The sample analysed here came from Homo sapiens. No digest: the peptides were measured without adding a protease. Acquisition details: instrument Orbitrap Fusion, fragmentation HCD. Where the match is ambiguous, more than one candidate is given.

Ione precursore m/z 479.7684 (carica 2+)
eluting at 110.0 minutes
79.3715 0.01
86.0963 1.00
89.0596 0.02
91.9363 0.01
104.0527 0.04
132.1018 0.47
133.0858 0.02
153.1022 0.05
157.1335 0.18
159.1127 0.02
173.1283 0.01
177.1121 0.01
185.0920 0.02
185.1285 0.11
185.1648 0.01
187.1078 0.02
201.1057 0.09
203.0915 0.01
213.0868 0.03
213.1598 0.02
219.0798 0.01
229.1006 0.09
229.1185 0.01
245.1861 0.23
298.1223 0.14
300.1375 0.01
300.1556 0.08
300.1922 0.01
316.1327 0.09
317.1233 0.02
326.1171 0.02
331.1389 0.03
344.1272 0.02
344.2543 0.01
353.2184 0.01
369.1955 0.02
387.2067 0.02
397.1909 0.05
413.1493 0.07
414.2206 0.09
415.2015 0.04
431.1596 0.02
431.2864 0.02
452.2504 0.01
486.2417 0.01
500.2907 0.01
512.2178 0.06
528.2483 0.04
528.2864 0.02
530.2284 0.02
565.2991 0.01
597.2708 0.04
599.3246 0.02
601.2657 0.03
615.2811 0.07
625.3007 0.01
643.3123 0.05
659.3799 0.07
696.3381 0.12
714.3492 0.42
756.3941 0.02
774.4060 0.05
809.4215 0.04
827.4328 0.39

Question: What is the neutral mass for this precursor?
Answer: M = (m/z − 1.00728) × 2 = 957.522 Da.

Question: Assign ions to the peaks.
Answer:
86.0963,imm(L/I)
132.1018,y1
714.3492,b7
827.4328,b8
245.1861,y2
157.1335,a2
298.1223,internal-PMS-H2O
696.3381,b7-H2O
185.1285,b2
229.1006,internal-PM
201.1057,internal-PM-CO
316.1327,internal-PMS
300.1556,b3
659.3799,y6
615.2811,b6
774.4060,y7
809.4215,b8-H2O
104.0527,imm(M)
415.2015,internal-PMSV
528.2483,b5
597.2708,b6-H2O
213.0868,internal-DP
431.2864,y4
528.2864,internal-PMSVL
187.1078,internal-SV
213.1598,internal-VL
344.1272,internal-DPM
431.1596,internal-DPMS
185.0920,internal-DP-CO
159.1127,internal-SV-CO
756.3941,y7-H2O
344.2543,y3
219.0798,internal-MS
185.1648,internal-VL-CO
229.1185,internal-LD
300.1922,internal-SVL

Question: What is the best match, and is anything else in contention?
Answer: ALDPMSVLL 0.99

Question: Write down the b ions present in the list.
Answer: b2, b3, b5, b6, b7 and b8.

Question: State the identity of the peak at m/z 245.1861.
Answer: m/z: 245.1861 | Ion: y2 | Description: the last 2 residues (LL), charge 1+

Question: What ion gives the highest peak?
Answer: m/z 86.0963 is identified as imm(L/I), representing the immonium ion of leucine or isoleucine.

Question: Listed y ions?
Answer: y1, y2, y3, y4, y6 and y7.